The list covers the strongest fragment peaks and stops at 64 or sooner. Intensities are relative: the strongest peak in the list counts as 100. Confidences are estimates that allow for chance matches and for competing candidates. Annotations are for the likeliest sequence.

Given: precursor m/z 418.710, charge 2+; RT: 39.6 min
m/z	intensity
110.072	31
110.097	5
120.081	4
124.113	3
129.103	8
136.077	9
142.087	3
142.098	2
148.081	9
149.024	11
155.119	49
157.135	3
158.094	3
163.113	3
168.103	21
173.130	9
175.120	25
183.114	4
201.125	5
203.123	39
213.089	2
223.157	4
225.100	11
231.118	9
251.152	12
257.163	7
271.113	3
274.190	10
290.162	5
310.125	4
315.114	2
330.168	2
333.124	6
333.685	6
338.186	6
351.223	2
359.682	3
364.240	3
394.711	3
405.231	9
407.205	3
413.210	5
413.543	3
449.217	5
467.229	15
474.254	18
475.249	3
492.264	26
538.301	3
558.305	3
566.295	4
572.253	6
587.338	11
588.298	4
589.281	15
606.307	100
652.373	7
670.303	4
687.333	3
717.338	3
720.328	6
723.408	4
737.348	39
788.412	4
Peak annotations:
175.120: y(1)
274.190: y(2)
405.231: y(3)
492.264: y(4)
606.307: y(5)
737.348: y(6)
231.118: b(2)
158.094: y(1)-NH3
257.163: y(2)-NH3
474.254: y(4)-H2O
588.298: y(5)-H2O
589.281: y(5)-NH3
720.328: y(6)-NH3
203.123: a(2)
315.114: internal MNS-H2O
333.124: internal MNS
Shortlist:
  VMNSMVR 90%
Modified residues: none | Calculated mass: 835.4044 Da | Protein match: Tyrosine-protein phosphatase non-receptor type 14 (PTPN14, Q15678) | Location: 645-651 | Measured neutral mass: 835.405 Da | Order not fixed by the main ion series: none

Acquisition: Organism of origin: Homo sapiens. Fragmentation used: HCD.